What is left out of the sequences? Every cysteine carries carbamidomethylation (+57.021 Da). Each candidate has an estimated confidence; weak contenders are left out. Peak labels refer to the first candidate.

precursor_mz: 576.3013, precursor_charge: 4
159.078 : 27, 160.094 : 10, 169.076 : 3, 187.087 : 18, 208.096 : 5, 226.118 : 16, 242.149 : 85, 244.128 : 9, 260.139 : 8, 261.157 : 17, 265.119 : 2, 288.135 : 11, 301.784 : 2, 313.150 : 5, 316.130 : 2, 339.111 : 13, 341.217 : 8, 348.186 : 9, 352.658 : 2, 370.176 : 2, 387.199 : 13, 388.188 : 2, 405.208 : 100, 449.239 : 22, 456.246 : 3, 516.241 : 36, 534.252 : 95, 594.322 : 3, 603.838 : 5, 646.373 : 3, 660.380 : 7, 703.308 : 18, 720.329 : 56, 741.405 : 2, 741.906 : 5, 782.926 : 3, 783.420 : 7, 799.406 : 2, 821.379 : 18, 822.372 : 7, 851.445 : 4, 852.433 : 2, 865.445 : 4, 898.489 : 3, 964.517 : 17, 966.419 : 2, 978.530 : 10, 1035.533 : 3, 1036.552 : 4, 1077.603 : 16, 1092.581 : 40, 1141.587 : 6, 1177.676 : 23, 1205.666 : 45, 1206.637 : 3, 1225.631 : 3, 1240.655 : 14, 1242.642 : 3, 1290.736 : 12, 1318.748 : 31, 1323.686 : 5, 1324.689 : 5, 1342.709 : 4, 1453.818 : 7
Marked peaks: b2 at 242.149, y2-NH3 at 244.128, int TW-CO at 260.139, y2 at 261.157, int YT at 265.119, int TW at 288.135, int WE at 316.130, b3 at 341.217, y3 at 348.186, y4-H2O at 387.199, y4-NH3 at 388.188, y4 at 405.208, b4 at 456.246, y5-H2O at 516.241, y5 at 534.252, b11-H2O++ at 594.322, y6-NH3 at 703.308, y6 at 720.329, b13++ at 741.405, b14-H2O++ at 782.926, b14-NH3++ at 783.420, y7 at 821.379, b8 at 898.489, y8-H2O at 966.419, b10 at 1092.581, b11 at 1205.666, b12 at 1318.748
Best hit: LQVDKVNTHGLLYTWEGSNK
Estimated confidence: 99%
Theoretical neutral mass: 2301.1753 Da | Share of listed intensity explained: 68% | Cleavages seen: 13 of 19 | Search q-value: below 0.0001 | Protein: Peptidase M20 dimerisation domain-containing protein (SMACR_08404, A0A8S8ZI54) | Species: Sordaria macrospora | Observed mass: 2301.176 Da

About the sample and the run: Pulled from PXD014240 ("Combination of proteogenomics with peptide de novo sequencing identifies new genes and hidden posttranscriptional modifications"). Sample species: Sordaria macrospora. The digest was prepared with trypsin.